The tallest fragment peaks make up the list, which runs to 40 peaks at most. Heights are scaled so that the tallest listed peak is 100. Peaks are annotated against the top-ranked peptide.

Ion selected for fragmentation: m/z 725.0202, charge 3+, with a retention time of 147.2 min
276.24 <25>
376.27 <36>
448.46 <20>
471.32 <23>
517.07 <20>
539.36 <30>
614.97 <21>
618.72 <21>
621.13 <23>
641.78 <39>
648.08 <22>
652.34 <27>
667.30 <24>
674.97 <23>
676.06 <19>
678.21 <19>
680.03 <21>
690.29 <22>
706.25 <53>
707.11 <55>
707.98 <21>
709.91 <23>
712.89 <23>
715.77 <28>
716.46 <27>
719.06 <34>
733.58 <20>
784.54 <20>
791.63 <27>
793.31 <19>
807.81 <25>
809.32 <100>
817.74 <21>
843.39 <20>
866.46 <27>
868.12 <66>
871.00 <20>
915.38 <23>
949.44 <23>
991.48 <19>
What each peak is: y2 = 276.24 | y14++ = 915.38 | b4 = 678.21 | b12++ = 868.12 | b13++ = 949.44 | b5 or y12++ = 791.63 | p-H2O+++ = 719.06
Plausible peptides:
1) [TMT6plex]-DFVSLYQDFENFYTR - fairly confident, 90%
Mods: a TMT 6/10/11-plex tag on the N-terminus
Elemental formula: C99[13C]4H142N21[15N]O30
Explained intensity: 19%
Taxon: Homo sapiens
Neutral mass: 2172.039 Da
Residues the ladder does not order: F2-S4, L5-F12, T14-R15

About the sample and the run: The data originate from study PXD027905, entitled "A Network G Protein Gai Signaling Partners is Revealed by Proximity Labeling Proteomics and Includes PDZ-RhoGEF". Sample source (organism): Homo sapiens. Protease used: trypsin. Peptides were fragmented with CID and the spectra were recorded on Orbitrap Fusion. MS2 resolution: low (0.5 m/z tolerance).